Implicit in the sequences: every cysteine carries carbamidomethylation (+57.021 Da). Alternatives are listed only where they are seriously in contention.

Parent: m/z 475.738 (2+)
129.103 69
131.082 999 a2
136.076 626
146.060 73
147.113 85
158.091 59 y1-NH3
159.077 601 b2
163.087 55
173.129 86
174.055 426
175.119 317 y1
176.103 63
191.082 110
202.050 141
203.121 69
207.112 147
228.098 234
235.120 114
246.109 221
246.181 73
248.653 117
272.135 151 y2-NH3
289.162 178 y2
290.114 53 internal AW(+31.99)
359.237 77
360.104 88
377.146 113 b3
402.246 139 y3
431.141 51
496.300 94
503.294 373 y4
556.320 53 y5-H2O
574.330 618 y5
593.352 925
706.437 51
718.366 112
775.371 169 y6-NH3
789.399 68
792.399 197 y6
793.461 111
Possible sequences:
  SAW(+31.99)ATLNR	probable, 90%
PTMs: dioxidation on W3
Monoisotopic mass: 949.4617 Da
Explained intensity: 48%
Bond coverage: 6 of 7
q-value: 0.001
Species: Spodoptera frugiperda
Neutral mass: 949.461 Da

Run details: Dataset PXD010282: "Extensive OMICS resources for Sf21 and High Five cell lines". The study covers Spodoptera frugiperda and Trichoplusia ni. Sample details: strain: Sf21; material: cells; extract: tryptic peptides, high pH reversed-phase prefractionated; method: MaxQuant Andromeda peak list, HCD FTMS. Protein digestion was performed with trypsin. Multiply charged fragments may be listed at their singly charged m/z, since the data were charge-deconvoluted.